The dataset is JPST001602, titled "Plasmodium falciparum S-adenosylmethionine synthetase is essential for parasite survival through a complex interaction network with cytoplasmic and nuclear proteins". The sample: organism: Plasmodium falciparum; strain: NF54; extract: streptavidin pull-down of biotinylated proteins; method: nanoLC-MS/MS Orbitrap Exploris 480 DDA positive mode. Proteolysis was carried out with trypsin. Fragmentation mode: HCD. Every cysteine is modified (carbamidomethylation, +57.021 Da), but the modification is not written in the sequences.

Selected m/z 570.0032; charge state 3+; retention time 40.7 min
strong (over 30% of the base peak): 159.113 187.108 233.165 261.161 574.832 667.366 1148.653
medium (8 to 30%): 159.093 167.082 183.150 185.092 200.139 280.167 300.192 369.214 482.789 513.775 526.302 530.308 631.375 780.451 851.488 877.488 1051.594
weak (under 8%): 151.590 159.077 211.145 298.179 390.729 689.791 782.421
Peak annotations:
mz,ion
530.31,y4
667.37,y5 +H
780.45,y6 +I
390.73,y6++
851.49,y7 +A
482.79,y8++ +L
1051.59,y9 +S
526.30,y9++
1148.65,y10 +P
574.83,y10++
631.38,y11++ +L
187.11,b2 +SV
300.19,b3 +L
159.11,a2
167.08,internal-PS-H2O
183.15,internal-LP-CO
185.09,internal-PS
211.15,internal-LP
233.17,internal-LF-CO
261.16,internal-LF
280.17,internal-LPS-H2O
298.18,internal-LPS
369.21,internal-PSLA
Best candidate: SVLFLPSLAIHLQNR
P(correct): 99%
Could also be: none found
Formula: C79H130N22O20 | Explained intensity: 90% | Neutral mass: 1706.988 Da